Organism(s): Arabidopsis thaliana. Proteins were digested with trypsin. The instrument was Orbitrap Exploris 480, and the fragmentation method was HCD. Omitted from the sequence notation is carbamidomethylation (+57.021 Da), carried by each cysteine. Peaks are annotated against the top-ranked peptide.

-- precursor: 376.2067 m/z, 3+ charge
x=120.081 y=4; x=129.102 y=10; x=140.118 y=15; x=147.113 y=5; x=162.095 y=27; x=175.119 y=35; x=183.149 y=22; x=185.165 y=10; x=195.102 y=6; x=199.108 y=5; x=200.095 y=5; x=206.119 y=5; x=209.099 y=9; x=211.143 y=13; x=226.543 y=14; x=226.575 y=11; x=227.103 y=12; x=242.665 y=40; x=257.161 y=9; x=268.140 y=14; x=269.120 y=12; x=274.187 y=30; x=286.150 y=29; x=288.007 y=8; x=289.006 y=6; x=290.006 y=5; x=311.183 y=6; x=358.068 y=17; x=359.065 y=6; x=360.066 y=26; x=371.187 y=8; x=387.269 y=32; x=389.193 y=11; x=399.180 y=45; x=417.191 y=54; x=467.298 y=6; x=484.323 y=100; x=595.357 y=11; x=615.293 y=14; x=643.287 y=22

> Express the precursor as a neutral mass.
1125.598 Da; that is (m/z − 1.00728) times 3.

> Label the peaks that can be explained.
175.12 y1; 274.19 y2; 387.27 y3; 484.32 y4; 242.67 y4++; 286.15 b2; 417.19 b3; 209.10 b3++; 643.29 b5; 257.16 y2-NH3; 467.30 y4-NH3; 595.36 y5-H2O; 268.14 b2-H2O; 399.18 b3-H2O; 200.10 b3-H2O++; 389.19 a3; 615.29 a5; 183.15 int. PI-CO; 199.11 int. PE-CO; 211.14 int. PI; 227.10 int. PE

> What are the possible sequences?
ERMPEPIVR
Est. probability: 99%

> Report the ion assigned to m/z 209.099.
The ion observed at m/z 209.099 is b3++. It represents the first 3 residues (ERM), charge 2+.